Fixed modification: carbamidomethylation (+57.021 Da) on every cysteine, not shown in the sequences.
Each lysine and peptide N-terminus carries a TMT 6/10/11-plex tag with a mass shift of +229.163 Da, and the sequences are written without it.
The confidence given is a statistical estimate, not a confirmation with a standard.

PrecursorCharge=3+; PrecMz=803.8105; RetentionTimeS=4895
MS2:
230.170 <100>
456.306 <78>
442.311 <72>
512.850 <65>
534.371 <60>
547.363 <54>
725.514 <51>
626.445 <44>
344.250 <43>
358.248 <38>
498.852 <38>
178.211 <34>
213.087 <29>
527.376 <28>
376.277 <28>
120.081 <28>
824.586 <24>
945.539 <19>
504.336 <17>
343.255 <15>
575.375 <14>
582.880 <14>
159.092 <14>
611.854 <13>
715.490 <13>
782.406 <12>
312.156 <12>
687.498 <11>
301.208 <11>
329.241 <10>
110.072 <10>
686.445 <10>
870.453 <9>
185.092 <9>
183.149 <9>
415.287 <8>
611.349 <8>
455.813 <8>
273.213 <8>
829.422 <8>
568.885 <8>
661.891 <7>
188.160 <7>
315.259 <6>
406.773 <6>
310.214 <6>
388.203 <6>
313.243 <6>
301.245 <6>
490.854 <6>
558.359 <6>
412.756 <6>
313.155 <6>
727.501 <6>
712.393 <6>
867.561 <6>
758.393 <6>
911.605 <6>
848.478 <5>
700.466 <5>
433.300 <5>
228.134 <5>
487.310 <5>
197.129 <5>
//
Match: LIAVVVPDVESLPSWAQK
Reliability: 99%
Formula: C107[13C]8H187N23[15N]2O30; Theoretical neutral mass: 2408.4085 Da; Precursor mass error: +0.5 ppm; Share of listed intensity explained: 31%; Protein: Long-chain-fatty-acid--CoA ligase 1 (Acsl1, P41216); Species: Mus musculus; Specificity: one end was not made by the enzyme; Stretches of unproven order: I2-A3, P7-L12, S14-W15
Labelled peaks:
* 159.09 = W immonium
* 230.17 = intact tag
* 312.16 = VPD internal
* 315.26 = a1
* 343.26 = b1
* 376.28 = y1
* 487.31 = y2-NH3
* 504.34 = y2
* 527.38 = b3
* 575.38 = y3
* 626.45 = b4
* 725.51 = b5
* 824.59 = b6
* 848.48 = y5
* 945.54 = y6

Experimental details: The specimen is from Mus musculus. Digestion was done with trypsin. Fragment spectra were generated by HCD and measured on LTQ Orbitrap Elite.